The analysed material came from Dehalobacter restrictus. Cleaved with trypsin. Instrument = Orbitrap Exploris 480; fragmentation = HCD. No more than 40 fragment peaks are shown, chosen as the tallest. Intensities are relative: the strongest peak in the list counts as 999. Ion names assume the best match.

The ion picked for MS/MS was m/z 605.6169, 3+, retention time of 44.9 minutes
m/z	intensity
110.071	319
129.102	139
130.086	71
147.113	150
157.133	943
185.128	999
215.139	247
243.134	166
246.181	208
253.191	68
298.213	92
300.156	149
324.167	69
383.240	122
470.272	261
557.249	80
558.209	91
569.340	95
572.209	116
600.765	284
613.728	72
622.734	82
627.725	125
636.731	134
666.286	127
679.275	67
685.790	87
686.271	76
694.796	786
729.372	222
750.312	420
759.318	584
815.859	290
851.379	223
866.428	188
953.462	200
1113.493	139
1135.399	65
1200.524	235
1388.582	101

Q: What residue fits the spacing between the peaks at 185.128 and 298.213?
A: gap=113.085; residue=leucine or isoleucine (L/I); residue mass=113.084

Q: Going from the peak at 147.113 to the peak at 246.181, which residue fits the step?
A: They sit 99.068 apart, and that matches valine (V) (residue mass 99.068).

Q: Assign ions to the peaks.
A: y1 +K (147.113) | y2 +V (246.181) | y3 +H (383.240) | y4 +S (470.272) | y5 +V (569.340) | y6 +C(+57.02) (729.372) | y7 +H (866.428) | y8 +S (953.462) | y9 +C(+57.02) (1113.493) | y9++ (557.249) | y10 +S (1200.524) | y10++ (600.765) | y11++ +M (666.286) | y12 +G (1388.582) | y12++ (694.796) | y13++ +E (759.318) | y14++ +I (815.859) | y15++ +A (851.379) | b2 +IA (185.128) | b3 +I (298.213) | y1-H2O (129.102) | y1-NH3 (130.086) | y12-H2O++ (685.790) | y13-H2O++ (750.312) | a2 (157.133) | internal IE-CO (215.139) | internal IE (243.134) | internal IEG (300.156) | internal VSH (324.167) | imm(H) (110.071)

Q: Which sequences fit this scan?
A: IAIEGMSC(+57.02)SHC(+57.02)VSHVK
Est. probability: 99%

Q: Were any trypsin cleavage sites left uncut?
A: No missed sites.